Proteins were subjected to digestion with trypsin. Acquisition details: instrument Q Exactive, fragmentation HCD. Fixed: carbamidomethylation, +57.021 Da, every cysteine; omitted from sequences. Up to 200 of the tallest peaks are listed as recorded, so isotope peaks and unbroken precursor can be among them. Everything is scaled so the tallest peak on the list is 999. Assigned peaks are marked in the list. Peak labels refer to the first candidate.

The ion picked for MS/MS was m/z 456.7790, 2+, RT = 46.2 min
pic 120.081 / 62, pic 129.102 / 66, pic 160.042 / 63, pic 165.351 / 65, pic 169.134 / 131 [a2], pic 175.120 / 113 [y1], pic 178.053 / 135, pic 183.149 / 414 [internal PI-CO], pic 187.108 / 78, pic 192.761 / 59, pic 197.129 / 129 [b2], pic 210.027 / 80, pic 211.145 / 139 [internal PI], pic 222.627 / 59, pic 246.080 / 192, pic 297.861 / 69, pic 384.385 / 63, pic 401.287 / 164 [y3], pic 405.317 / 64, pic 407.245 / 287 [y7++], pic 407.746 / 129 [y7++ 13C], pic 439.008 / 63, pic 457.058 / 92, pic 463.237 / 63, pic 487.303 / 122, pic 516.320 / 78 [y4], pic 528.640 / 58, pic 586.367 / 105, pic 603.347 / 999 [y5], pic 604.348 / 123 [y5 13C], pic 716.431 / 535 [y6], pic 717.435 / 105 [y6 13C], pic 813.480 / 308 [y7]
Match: VPISDILR
Conf.: 0.99
PTMs: none
Chemical formula: C41H73N11O12
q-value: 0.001